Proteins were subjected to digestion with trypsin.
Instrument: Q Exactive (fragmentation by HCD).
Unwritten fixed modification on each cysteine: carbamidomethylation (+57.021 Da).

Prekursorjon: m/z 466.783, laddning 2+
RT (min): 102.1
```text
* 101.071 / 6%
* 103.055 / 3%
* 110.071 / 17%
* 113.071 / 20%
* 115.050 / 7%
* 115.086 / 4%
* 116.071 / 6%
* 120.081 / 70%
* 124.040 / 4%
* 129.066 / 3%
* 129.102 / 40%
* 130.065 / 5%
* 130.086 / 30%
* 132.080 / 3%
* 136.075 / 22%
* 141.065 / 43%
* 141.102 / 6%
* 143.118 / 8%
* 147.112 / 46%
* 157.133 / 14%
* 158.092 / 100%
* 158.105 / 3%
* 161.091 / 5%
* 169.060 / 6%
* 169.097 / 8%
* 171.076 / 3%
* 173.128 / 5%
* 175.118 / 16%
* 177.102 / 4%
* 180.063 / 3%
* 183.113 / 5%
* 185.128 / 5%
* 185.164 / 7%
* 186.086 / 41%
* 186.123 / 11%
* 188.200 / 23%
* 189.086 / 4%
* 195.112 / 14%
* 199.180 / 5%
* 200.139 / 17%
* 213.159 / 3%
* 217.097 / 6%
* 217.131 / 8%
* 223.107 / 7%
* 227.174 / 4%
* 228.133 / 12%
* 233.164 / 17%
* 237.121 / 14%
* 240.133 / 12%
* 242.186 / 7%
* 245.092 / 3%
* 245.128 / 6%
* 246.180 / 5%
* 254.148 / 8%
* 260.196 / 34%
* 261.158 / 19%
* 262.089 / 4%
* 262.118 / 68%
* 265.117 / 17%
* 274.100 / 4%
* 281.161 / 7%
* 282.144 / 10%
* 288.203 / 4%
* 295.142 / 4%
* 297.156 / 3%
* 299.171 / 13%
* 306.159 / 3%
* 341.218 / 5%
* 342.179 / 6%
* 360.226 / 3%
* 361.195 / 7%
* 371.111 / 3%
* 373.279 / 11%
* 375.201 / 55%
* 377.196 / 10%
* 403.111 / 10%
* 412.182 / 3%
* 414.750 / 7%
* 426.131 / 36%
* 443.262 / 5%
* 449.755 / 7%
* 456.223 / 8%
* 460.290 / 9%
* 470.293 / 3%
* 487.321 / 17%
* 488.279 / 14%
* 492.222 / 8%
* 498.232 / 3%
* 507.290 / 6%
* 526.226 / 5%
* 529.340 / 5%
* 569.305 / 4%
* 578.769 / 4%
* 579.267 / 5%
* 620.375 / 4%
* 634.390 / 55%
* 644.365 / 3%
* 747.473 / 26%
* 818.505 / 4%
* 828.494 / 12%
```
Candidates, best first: {"NAIFNLIK": "60%", "NAFINLIK": "10%"}
Neutral mass: 931.551 Da
Peaks accounted for under the best match: 120.081 = immonium F, 129.102 = y1-H2O, 130.086 = y1-NH3, 147.112 = y1, 158.092 = a2, 169.060 = b2-NH3, 186.086 = b2, 242.186 = y2-H2O, 260.196 = y2, 281.161 = b3-H2O, 282.144 = b3-NH3, 299.171 = b3, 341.218 = internal NLI, 373.279 = y3, 375.201 = internal IFN, 470.293 = y4-NH3, 487.321 = y4, 634.390 = y5, 747.473 = y6, 818.505 = y7